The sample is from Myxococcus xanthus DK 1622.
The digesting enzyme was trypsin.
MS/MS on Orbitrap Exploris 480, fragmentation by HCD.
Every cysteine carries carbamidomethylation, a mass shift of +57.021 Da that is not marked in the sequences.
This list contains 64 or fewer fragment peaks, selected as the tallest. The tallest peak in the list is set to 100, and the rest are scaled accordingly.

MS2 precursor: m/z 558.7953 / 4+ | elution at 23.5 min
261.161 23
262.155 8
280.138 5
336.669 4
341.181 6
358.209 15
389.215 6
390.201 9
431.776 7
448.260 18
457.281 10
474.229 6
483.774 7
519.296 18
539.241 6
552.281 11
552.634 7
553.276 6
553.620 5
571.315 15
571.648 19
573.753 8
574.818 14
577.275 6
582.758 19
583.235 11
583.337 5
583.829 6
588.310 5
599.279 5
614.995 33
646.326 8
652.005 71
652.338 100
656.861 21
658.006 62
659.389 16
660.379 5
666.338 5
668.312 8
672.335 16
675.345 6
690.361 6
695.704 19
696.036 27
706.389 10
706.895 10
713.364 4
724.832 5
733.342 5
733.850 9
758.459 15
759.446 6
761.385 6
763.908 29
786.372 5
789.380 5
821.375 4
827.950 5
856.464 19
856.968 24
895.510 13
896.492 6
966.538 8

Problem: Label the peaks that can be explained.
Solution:
* 659.389 = y5
* 758.459 = y6 +V
* 895.510 = y7 +H
* 448.260 = y7(2+)
* 966.538 = y8 +A
* 483.774 = y8(2+)
* 519.296 = y9(2+) +A
* 583.337 = y10(2+) +Q
* 389.215 = y10(3+)
* 656.861 = y11(2+) +F
* 706.389 = y12(2+) +V
* 763.908 = y13(2+) +D
* 827.950 = y14(2+) +K
* 856.464 = y15(2+) +G
* 571.315 = y15(3+)
* 614.995 = y16(3+) +M
* 658.006 = y17(3+) +E
* 695.704 = y18(3+) +I
* 261.161 = b2 +FI
* 390.201 = b3 +E
* 821.375 = b7
* 574.818 = y10-17(2+)
* 280.138 = int AAH
* 571.648 = y15(3+) isotope
* 696.036 = y18(3+) isotope
* 706.895 = y12(2+) isotope
* 856.968 = y15(2+) isotope

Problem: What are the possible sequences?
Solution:
#1 FIEMGKDVFQAAHVNELKR (99%)

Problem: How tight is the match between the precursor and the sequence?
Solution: Error 0.0 ppm vs. calculated m/z 558.7953.

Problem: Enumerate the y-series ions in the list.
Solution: y5, y6, y7, y8, y9, y10, y11, y12, y13, y14, y15, y16, y17 and y18.

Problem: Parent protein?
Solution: DUF676 domain-containing protein (MXAN_6207, Q1CZ35), residues 61 to 79.